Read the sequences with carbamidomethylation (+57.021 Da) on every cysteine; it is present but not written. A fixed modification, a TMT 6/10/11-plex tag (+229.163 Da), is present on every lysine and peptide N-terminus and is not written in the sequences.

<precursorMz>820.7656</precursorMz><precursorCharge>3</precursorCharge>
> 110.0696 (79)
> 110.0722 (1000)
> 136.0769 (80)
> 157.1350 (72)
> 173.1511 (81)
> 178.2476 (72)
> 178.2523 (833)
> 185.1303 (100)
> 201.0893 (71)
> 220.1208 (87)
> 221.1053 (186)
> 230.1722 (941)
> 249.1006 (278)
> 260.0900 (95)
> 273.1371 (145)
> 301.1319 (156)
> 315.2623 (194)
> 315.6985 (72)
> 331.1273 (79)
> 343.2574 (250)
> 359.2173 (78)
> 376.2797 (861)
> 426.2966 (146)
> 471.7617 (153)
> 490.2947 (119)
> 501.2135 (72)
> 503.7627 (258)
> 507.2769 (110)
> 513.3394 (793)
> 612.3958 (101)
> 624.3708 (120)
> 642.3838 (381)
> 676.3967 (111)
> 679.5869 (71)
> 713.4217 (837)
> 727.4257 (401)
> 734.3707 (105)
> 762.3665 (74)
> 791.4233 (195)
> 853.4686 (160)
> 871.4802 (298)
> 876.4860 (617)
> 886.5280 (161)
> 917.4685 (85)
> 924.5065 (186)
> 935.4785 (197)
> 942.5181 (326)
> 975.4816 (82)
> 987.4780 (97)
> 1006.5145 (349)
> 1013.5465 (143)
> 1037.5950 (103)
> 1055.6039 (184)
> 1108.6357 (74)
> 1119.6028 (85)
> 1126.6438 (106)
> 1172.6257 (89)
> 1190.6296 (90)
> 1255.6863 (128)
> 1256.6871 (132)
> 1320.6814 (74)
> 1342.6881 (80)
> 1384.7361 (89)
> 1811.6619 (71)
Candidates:
  LM[+31.9898]SVDQALAEQHYAEHK: 85%
Modifications: dioxidation on M2
Formula: C101[13C]8H172N26[15N]2O34S
Precursor error: +9.3 ppm
Intensity explained: 57%
Backbone bonds with an ion: 11 of 16
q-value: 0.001
Protein: Nucleoside diphosphate kinase (ndk, B8FZD1)
Organism: Desulfitobacterium hafniense
Order taken from the database: M2-Q6, E10-Q11
Annotated peaks:
y1 376.2797
y2 513.3394
y3 642.3838
y4 713.4217
y5 876.4860
y6 1013.5465
y6^2 507.2769
b1 343.2574
b6 935.4785
b7 1006.5145
b8 1119.6028
b9 1190.6296
y3-H2O 624.3708
b6-H2O 917.4685
b9-H2O 1172.6257
a1 315.2623
int. AL-CO 157.1350
int. AL 185.1303
int. AE 201.0893
int. HY-CO 273.1371
int. HY 301.1319
int. HYAE 501.2135
immonium H 110.0722
immonium Y 136.0769
intact tag 230.1722

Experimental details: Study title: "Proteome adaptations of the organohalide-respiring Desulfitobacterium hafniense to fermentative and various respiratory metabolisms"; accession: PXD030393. Sample: Desulfitobacterium hafniense DCB-2. Sample details: strain: DCB-2; material: cells; extract: OFF-Gel peptide fraction; fraction: 05. Digestion: trypsin. Spectra were acquired by HCD fragmentation; the instrument was Orbitrap Fusion Lumos.